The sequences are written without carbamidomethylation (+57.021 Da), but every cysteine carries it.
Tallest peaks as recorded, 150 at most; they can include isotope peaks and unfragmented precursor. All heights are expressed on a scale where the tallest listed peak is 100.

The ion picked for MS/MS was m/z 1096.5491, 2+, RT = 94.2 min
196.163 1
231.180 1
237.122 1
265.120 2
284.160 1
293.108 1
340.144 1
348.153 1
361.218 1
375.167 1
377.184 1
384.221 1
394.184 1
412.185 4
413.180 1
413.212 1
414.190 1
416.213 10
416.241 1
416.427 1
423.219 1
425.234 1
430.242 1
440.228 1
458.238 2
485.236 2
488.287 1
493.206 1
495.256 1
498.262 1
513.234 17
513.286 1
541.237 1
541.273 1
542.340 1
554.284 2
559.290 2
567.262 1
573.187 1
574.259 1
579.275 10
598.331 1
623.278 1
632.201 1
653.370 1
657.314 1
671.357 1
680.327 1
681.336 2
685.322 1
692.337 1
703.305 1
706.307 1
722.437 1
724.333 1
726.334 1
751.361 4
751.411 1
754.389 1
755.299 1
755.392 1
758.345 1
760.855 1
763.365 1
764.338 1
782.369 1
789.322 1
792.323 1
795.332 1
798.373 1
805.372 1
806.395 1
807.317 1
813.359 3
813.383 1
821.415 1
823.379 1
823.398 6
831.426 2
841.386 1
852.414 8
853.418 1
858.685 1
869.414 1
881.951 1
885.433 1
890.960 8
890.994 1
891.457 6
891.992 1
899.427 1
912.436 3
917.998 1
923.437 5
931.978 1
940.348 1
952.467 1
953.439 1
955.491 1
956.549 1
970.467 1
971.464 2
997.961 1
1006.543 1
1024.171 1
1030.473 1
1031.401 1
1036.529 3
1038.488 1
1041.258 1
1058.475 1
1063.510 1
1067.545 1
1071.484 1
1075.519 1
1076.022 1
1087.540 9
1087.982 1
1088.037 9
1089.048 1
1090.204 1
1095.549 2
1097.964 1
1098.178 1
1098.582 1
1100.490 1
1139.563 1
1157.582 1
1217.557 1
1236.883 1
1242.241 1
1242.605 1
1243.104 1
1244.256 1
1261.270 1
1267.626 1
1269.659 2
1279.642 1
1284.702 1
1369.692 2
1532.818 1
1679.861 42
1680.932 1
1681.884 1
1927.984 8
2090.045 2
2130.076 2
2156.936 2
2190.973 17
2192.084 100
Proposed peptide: TYFTPGGVFSVLATATYPDGK
Certainty: secure
Molecular formula: C103H150N22O31
Theoretical neutral mass: 2191.0837 Da
Precursor error: -0.0 ppm
Measured neutral mass: 2191.084 Da
Peak identities: 416.213: y4; 579.275: y5; 680.327: y6; 751.361: y7; 852.414: y8; 923.437: y9; 1036.529: y10; 1369.692: y13; 1679.861: y17; 890.960: y18^2; 1927.984: y19; 265.120: b2; 412.185: b3; 513.234: b4; 724.333: b7; 823.398: b8; 970.467: b9; 1269.659: b12; 559.290: y11-18^2; 754.389: y15-18^2; 831.426: y17-18^2; 881.951: y18-18^2; 955.491: y19-18^2; 952.467: b9-18; 237.122: a2; 485.236: a4; 1087.540: prec-18^2; 2192.084: prec; 458.238: internal PGGVF; 853.418: y8+i; 891.457: y18^2+i; 1088.037: prec-18^2+i

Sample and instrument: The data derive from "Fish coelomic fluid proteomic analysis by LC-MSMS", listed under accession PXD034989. Protease for the digest: trypsin. The instrument in this experiment was timsTOF Pro.